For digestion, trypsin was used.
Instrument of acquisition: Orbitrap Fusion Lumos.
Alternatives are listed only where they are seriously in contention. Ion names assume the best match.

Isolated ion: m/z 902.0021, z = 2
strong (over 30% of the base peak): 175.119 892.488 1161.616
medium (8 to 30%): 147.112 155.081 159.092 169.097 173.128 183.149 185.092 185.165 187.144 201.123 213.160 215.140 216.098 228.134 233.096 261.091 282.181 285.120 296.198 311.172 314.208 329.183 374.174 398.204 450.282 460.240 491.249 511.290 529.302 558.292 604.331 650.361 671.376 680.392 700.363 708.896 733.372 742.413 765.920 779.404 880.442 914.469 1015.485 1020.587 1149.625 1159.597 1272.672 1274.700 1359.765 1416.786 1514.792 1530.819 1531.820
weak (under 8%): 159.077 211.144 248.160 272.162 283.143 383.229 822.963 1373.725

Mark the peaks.
y11 at 1161.616 | y12 at 1274.700 | b2 at 201.123 | b4-H2O at 398.204 | int. PAIFE at 558.292 | y6 at 604.331 | y1 at 147.112 | int. PAIFEL at 671.376 | y8 at 880.442 | y5 at 491.249 | int. LPA at 282.181 | b3-H2O at 311.172 | int. SLL at 314.208 | int. SLL-H2O at 296.198 | b5-H2O at 511.290 | b3 at 329.183 | b5 at 529.302 | y7 at 733.372 | a2 at 173.128 | y2 at 248.160

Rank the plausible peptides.
LSQSLLPAIFELAGDTK
Match confidence: confident, 99%

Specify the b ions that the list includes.
b2, b3 and b5.

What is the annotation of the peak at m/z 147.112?
The annotation at m/z 147.112 is y1, which stands for the last residue (K), charge 1+.

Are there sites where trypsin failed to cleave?
None were missed.

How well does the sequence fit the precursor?
The calculated value is m/z 901.9986, and the resulting error is +3.9 ppm.